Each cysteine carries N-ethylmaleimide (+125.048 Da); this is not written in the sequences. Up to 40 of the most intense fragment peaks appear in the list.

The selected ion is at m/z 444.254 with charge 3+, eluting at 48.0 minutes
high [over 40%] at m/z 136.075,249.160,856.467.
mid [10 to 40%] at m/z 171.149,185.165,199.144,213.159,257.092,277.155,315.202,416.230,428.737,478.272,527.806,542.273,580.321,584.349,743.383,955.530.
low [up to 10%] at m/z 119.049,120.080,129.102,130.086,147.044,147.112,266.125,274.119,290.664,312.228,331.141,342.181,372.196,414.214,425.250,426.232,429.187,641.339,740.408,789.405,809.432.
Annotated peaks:
147.11: y1
315.20: y3
580.32: y5
290.66: y5++
743.38: y6
372.20: y6++
856.47: y7
428.74: y7++
955.53: y8
478.27: y8++
527.81: y9++
584.35: y10++
277.16: b2
129.10: y1-H2O
130.09: y1-NH3
425.25: y4-H2O
426.23: y4-NH3
249.16: a2
171.15: internal VV-CO
185.17: internal LV-CO
199.14: internal VV
213.16: internal LV
266.13: internal HQ
312.23: internal LVV
414.21: internal LYH
429.19: internal YHQ
542.27: internal LYHQ
136.08: Y immonium
Top candidate: YLVVLYHQPAK (99%)
PTMs: none | Chemical formula: C65H99N15O15 | Share of listed intensity explained: 88% | Measured neutral mass: 1329.740 Da | Order not fixed by the main ion series: H7-Q8, P9-A10

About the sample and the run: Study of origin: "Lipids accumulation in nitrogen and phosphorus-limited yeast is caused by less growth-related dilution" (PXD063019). The study's record names Yarrowia lipolytica and Rhodotorula toruloides. Conditions of this sample: strain: IFO0880; material: cells; method: label-free data-dependent acquisition, Orbitrap Fusion Lumos. Proteins were digested with trypsin. Fragment ions were generated by HCD.